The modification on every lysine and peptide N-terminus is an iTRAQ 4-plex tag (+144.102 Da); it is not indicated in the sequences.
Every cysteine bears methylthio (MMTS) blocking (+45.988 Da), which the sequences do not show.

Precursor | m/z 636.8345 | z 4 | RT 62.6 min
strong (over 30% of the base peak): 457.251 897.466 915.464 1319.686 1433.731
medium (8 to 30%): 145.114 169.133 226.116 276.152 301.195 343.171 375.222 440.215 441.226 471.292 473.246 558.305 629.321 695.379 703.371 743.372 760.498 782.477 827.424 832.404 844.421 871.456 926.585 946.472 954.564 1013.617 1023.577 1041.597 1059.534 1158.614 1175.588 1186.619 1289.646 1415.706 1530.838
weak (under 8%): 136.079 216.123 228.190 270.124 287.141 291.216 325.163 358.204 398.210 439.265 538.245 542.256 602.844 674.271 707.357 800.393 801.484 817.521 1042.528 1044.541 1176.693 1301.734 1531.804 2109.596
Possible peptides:
  MVLKGHSYDNPVATNATPQGR (99%)
Mods: only the fixed ones
Molecular formula: C104[13C]6H178N32[15N]2O33S
Calculated monoisotopic mass: 2543.3158 Da
Mass error: -2.7 ppm
Share of listed intensity explained: 55%
Backbone bonds with an ion: 14 of 20
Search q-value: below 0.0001
Neutral mass: 2543.309 Da
Annotation: 1433.73 = b10 | 915.46 = y9 | 457.25 = y4 | 1319.69 = b9 | 897.47 = y9-H2O | 844.42 = y8 | 926.59 = a6 | 1415.71 = b10-H2O | 1041.60 = b7 | 743.37 = y7 | 760.50 = b4 | 226.12 = internal PQ | 954.56 = b6 | 558.31 = y5 | 276.15 = b1 | 375.22 = b2 | 1013.62 = a7 | 343.17 = y3-NH3 | 817.52 = b5 | 602.84 = b8++ | 1044.54 = b17++

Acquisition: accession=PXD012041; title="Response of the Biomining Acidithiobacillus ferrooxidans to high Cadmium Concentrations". The sample analysed here came from Acidithiobacillus ferrooxidans ATCC 53993. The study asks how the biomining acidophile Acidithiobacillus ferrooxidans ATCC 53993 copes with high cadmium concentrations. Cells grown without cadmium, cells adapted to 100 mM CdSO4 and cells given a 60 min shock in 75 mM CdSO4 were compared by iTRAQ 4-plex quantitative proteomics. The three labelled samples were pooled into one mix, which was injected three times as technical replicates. Sample details: strain: ATCC 53993; material: cells; itraq mix: control (114), adapted to 100 mM CdSO4 (115), 60 min shock in 75 mM CdSO4 (116). The proteins were cleaved with trypsin. What were the spectra measured on? TripleTOF 5600.